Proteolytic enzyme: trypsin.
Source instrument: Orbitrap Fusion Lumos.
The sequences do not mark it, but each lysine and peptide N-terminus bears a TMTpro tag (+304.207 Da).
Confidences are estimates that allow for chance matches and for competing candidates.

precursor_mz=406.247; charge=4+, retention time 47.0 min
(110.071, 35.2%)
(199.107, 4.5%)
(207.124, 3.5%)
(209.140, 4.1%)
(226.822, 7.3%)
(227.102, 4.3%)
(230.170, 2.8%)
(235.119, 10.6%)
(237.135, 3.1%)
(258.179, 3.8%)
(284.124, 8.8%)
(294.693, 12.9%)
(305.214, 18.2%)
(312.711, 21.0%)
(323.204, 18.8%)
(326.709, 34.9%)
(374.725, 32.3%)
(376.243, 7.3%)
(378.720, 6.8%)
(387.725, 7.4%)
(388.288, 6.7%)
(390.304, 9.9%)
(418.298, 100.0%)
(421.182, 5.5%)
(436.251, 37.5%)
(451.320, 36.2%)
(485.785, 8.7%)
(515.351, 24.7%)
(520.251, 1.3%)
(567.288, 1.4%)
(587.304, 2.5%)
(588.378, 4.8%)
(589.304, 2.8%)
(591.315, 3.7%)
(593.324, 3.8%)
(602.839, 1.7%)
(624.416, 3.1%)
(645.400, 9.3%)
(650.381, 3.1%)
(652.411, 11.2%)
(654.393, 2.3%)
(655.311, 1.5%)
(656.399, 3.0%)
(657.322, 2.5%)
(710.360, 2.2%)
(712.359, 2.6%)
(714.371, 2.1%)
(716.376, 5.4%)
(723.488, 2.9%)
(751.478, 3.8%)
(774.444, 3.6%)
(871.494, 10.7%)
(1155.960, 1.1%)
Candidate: LPHVPEGHK
Probability correct: 99%
PTMs: only the fixed ones | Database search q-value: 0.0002
Assignments:
- 451.320: y1
- 588.378: y2
- 294.693: y2^2
- 645.400: y3
- 323.204: y3^2
- 774.444: y4
- 387.725: y4^2
- 871.494: y5
- 436.251: y5^2
- 485.785: y6^2
- 602.839: y8^2
- 418.298: b1
- 515.351: b2
- 652.411: b3
- 326.709: b3^2
- 751.478: b4
- 376.243: b4^2
- 378.720: y4-18^2
- 390.304: a1
- 624.416: a3
- 723.488: a4
- 199.107: internal PE-28
- 207.124: internal PH-28
- 209.140: internal HV-28
- 227.102: internal PE
- 235.119: internal PH
- 237.135: internal HV
- 284.124: internal PEG
- 421.182: internal PEGH
- 110.071: immonium H
- 305.214: tag ion